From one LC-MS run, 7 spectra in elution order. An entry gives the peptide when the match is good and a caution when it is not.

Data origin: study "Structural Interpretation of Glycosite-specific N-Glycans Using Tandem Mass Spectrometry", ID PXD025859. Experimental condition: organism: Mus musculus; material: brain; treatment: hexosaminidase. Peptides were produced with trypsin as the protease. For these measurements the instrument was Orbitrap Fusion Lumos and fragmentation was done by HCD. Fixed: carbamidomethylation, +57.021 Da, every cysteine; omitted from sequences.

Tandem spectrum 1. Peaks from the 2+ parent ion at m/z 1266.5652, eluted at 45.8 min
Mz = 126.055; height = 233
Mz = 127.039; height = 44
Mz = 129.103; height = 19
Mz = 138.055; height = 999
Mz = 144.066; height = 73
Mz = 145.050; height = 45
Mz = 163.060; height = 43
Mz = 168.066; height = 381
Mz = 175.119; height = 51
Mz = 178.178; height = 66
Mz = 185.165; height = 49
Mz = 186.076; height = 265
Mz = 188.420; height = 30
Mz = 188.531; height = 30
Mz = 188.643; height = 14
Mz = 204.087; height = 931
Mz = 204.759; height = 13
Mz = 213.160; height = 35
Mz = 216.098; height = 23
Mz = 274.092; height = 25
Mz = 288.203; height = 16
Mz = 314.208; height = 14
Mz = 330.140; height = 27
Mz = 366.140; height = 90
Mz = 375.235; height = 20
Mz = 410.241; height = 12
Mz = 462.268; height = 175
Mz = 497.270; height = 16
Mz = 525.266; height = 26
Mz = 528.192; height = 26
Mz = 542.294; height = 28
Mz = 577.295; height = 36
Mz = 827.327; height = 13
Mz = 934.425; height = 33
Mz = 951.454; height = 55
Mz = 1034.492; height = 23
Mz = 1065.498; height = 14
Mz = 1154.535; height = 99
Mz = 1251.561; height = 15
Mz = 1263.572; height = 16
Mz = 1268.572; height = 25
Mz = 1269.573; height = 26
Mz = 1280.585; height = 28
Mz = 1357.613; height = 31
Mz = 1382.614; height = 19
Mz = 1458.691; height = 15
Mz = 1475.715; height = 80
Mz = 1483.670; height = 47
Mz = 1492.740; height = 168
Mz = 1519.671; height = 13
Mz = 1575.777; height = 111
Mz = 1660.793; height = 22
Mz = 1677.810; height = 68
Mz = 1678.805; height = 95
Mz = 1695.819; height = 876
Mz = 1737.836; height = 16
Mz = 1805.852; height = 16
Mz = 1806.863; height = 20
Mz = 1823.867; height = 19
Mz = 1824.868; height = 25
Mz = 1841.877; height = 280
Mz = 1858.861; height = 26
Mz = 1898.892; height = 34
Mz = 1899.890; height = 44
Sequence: VLTNNPYN[Glycan:HexNAc2Hex3Fuc1]DSSLR via the M+1 peak [high, 90%]
Precursor neutral mass: 2531.116 Da (M+1 peak)
Fragment ions:
175.119	y1+
288.203	y2+
375.235	y3+
462.268	y4+
577.295	y5+
951.454	y8+
1065.498	y9+
1280.585	y11+
213.160	b2+
314.208	b3+
542.294	b5+
934.425	y8-NH3+
1263.572	y11-NH3+
410.241	b4-H2O+
525.266	b5-NH3+
185.165	a2+
138.055	oxonium HexNAc fragment
144.066	oxonium HexNAc fragment
168.066	oxonium HexNAc-2H2O
186.076	oxonium HexNAc-H2O
204.087	oxonium HexNAc
366.140	oxonium HexHexNAc
528.192	oxonium Hex2HexNAc
1492.740	Y0+
1695.819	Y1+
1841.877	Y1+Fuc+
1898.892	Y2+
216.098	int(TN)
330.140	int(TNN)
1899.890	Y2+ isotope

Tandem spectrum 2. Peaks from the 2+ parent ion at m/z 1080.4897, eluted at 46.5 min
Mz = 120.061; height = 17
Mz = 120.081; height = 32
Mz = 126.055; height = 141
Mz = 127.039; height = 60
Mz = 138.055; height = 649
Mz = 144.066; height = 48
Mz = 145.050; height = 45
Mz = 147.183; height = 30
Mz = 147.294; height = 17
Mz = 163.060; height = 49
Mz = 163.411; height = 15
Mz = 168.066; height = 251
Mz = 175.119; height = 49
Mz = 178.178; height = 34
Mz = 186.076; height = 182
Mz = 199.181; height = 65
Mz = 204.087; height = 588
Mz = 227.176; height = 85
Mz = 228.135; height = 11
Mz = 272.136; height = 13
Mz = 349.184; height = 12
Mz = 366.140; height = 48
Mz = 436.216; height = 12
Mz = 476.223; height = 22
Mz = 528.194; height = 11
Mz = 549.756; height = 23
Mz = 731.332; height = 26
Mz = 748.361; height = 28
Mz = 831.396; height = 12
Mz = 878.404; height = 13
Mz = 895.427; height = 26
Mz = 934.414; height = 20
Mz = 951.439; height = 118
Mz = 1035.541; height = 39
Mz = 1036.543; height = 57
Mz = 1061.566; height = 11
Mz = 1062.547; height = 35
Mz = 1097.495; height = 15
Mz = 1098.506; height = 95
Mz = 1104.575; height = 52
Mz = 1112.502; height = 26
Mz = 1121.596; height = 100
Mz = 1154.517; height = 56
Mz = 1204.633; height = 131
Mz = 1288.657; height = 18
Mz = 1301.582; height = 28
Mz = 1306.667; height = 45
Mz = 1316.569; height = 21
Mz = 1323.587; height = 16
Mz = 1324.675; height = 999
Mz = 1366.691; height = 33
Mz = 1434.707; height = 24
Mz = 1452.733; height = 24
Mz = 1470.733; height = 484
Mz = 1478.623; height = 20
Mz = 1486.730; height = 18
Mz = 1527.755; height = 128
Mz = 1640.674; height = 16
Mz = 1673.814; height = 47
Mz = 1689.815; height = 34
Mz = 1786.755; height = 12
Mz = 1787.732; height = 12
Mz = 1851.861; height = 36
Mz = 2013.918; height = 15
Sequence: LLFPTN[Glycan:HexNAc2Hex3Fuc1]SSSR [high, 90%]
Precursor neutral mass: 2158.965 Da
Fragment ions:
175.119	y1+
349.184	y3+
436.216	y4+
748.361	y7+
895.427	y8+
227.176	b2+
731.332	y7-NH3+
878.404	y8-NH3+
199.181	a2+
138.055	oxonium HexNAc fragment
144.066	oxonium HexNAc fragment
168.066	oxonium HexNAc-2H2O
186.076	oxonium HexNAc-H2O
204.087	oxonium HexNAc
366.140	oxonium HexHexNAc
528.194	oxonium Hex2HexNAc
1121.596	Y0+
1324.675	Y1+
1470.733	Y1+Fuc+
1527.755	Y2+
1673.814	Y2+Fuc+
1689.815	Y3+
1851.861	Y4+
2013.918	Y5+
120.081	F immonium

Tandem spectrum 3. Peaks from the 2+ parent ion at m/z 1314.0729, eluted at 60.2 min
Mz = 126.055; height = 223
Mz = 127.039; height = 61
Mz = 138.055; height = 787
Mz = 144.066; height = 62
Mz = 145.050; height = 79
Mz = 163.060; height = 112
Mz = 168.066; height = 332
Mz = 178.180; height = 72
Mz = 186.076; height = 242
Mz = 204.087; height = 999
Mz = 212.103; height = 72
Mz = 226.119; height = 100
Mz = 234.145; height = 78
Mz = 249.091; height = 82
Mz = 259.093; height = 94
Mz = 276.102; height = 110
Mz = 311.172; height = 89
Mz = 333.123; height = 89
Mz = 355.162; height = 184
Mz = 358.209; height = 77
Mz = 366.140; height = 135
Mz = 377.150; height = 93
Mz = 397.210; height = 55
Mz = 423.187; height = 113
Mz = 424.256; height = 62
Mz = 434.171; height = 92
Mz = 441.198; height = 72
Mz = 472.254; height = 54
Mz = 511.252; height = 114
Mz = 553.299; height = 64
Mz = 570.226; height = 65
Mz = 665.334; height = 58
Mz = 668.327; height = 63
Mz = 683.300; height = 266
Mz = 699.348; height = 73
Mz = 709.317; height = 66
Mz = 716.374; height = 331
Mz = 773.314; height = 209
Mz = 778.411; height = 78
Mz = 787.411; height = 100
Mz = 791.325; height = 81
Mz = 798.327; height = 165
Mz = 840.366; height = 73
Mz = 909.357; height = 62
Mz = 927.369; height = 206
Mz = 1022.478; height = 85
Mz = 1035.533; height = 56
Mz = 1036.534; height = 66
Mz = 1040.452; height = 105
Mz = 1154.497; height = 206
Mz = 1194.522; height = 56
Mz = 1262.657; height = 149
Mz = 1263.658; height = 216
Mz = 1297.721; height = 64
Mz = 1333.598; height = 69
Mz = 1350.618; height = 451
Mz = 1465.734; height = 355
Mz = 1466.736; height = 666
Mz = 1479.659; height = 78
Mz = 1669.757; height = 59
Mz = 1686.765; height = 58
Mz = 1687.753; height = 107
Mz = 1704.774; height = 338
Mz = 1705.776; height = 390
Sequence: INFTAPFNPNK carrying about 1362 Da of N-glycan of unsettled composition, taking the precursor as the M+2 isotope peak [high, 90%]
Precursor neutral mass: 2626.131 Da
Fragment ions:
358.209	y3+
472.254	y4+
716.374	y6+
787.411	y7+
1035.533	y9+
699.348	y6-NH3+
138.055	oxonium HexNAc fragment
144.066	oxonium HexNAc fragment
168.066	oxonium HexNAc-2H2O
186.076	oxonium HexNAc-H2O
204.087	oxonium HexNAc
366.140	oxonium HexHexNAc
1262.657	Y0+
1465.734	Y1+
1036.534	y9+ isotope
1263.658	Y0+ isotope

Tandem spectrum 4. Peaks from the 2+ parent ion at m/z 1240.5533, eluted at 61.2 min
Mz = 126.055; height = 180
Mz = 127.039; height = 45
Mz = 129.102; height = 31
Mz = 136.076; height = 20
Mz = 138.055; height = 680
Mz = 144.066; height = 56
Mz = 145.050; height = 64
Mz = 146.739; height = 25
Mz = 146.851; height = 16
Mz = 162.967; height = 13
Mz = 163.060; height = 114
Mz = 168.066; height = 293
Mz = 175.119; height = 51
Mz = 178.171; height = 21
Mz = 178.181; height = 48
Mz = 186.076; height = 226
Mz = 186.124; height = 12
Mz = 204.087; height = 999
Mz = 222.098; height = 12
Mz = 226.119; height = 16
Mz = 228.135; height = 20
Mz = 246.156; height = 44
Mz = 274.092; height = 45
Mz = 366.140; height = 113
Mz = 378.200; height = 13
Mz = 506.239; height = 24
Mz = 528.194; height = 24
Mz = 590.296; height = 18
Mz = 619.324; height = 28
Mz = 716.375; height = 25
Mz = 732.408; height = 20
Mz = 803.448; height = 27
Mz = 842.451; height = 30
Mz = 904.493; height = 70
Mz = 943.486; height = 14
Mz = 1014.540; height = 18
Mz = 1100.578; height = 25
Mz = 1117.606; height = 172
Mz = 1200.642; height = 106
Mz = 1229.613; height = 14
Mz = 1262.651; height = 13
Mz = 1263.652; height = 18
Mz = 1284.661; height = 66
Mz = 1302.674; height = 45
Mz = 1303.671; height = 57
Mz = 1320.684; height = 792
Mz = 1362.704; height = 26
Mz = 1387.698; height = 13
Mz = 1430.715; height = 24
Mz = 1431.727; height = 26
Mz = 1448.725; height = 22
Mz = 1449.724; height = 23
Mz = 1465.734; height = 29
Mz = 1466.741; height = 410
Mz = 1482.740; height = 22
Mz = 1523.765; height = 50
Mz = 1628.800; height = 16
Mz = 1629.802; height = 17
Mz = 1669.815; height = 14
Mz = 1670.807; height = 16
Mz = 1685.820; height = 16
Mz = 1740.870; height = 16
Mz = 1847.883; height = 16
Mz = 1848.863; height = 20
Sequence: N[Glycan:HexNAc2Hex5Fuc1]VTALLMEAR [high, 90%]
Precursor neutral mass: 2479.092 Da
Fragment ions:
175.119	y1+
246.156	y2+
506.239	y4+
619.324	y5+
732.408	y6+
803.448	y7+
904.493	y8+
943.486	b9+
186.124	a2+
138.055	oxonium HexNAc fragment
144.066	oxonium HexNAc fragment
168.066	oxonium HexNAc-2H2O
186.076	oxonium HexNAc-H2O
204.087	oxonium HexNAc
366.140	oxonium HexHexNAc
528.194	oxonium Hex2HexNAc
1117.606	Y0+
1320.684	Y1+
1466.741	Y1+Fuc+
1523.765	Y2+
1669.815	Y2+Fuc+
1685.820	Y3+
1847.883	Y4+
1670.807	Y2+Fuc+ isotope

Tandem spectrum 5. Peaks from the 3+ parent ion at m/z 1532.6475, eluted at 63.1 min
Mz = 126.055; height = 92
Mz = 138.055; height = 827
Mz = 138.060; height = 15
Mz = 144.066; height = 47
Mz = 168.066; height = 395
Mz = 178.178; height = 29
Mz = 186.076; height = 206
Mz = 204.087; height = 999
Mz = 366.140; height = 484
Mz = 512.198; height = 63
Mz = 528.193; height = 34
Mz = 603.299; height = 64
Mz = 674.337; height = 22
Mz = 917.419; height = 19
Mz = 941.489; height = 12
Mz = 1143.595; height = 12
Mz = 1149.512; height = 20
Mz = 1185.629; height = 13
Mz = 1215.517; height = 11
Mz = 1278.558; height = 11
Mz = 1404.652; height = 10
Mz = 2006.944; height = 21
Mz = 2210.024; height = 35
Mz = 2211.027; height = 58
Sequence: AVISMLNETMNEAPEETK carrying about 2588 Da of N-glycan of unsettled composition, taking the precursor as the M+1 isotope peak [high, 90%]
Precursor neutral mass: 4594.921 Da
Fragment ions:
603.299	y5+
674.337	y6+
917.419	y8+
1149.512	y10+
1278.558	y11+
1404.652	b13+
138.055	oxonium HexNAc fragment
144.066	oxonium HexNAc fragment
168.066	oxonium HexNAc-2H2O
186.076	oxonium HexNAc-H2O
204.087	oxonium HexNAc
366.140	oxonium HexHexNAc
512.198	oxonium HexHexNAcFuc
528.193	oxonium Hex2HexNAc
2006.944	Y0+
2210.024	Y1+
2211.027	Y1+ isotope

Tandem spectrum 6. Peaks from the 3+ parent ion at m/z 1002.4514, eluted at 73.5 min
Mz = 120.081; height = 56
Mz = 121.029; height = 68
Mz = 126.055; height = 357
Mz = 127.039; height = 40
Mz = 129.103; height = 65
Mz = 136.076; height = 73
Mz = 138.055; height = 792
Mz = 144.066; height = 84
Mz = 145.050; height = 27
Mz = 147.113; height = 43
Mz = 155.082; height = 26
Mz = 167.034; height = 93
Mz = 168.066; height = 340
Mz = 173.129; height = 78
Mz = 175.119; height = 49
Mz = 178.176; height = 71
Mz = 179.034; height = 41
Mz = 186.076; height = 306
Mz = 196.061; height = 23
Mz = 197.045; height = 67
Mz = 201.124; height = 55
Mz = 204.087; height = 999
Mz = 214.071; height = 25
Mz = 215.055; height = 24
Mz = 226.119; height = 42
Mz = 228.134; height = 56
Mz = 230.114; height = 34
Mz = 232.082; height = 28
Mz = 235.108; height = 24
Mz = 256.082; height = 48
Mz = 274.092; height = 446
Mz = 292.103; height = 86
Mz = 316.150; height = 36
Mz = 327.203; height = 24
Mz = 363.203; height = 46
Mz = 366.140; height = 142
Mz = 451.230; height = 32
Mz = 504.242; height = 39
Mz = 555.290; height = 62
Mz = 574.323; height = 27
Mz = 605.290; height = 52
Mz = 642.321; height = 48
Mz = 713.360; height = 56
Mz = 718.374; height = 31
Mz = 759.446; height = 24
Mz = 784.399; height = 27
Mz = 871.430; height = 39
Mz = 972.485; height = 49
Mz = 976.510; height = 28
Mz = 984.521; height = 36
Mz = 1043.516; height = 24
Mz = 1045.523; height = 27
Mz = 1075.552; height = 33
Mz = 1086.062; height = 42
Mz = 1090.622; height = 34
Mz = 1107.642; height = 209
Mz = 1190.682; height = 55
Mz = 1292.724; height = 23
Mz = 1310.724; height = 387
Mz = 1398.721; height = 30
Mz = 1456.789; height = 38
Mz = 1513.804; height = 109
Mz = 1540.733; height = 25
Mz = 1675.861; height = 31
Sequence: not identified
Precursor neutral mass: 3004.332 Da

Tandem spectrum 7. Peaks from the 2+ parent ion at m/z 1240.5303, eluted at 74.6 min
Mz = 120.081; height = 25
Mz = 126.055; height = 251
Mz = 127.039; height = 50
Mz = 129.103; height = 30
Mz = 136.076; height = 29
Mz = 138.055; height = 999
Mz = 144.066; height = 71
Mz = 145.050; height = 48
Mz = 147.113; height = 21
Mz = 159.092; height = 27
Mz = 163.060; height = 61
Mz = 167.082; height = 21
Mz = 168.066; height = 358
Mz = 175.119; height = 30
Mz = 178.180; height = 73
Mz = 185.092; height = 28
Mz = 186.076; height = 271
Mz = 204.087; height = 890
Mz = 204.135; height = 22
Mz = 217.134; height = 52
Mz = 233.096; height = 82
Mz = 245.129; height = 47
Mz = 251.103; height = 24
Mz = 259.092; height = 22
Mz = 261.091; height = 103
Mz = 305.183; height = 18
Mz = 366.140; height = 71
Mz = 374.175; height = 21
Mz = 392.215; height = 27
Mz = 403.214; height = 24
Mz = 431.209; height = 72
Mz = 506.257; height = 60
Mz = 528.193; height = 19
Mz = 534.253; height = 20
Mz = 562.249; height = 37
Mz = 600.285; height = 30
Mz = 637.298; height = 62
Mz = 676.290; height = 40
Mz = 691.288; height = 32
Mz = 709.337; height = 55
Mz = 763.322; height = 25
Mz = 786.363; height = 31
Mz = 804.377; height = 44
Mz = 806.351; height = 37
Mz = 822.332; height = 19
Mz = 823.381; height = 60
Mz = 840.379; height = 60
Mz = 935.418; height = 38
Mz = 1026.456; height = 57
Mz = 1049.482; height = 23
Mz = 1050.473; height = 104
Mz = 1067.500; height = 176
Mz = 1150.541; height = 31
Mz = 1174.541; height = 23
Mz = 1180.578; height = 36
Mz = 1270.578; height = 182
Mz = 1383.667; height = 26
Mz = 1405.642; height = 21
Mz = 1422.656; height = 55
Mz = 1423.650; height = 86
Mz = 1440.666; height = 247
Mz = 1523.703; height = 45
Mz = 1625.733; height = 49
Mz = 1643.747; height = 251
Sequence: EMLPFWMNSTGK plus an N-glycan near 1038 Da; its composition is open, taking the precursor as the M+1 isotope peak [high, 90%]
Precursor neutral mass: 2479.046 Da
Fragment ions:
147.113	y1+
204.135	y2+
305.183	y3+
392.215	y4+
506.257	y5+
637.298	y6+
823.381	y7+
1067.500	y9+
534.253	y9++
1180.578	y10+
261.091	b2+
374.175	b3+
804.377	b6+
935.418	b7+
129.103	y1-H2O+
806.351	y7-NH3+
1049.482	y9-H2O+
1050.473	y9-NH3+
600.285	b5-H2O+
786.363	b6-H2O+
233.096	a2+
138.055	oxonium HexNAc fragment
144.066	oxonium HexNAc fragment
168.066	oxonium HexNAc-2H2O
186.076	oxonium HexNAc-H2O
204.087	oxonium HexNAc
366.140	oxonium HexHexNAc
528.193	oxonium Hex2HexNAc
1440.666	Y0+
1643.747	Y1+
217.134	int(PF-CO)
245.129	int(PF)
431.209	int(PFW)
562.249	int(PFWM)
676.290	int(PFWMN)
763.322	int(PFWMNS)
120.081	F immonium
159.092	W immonium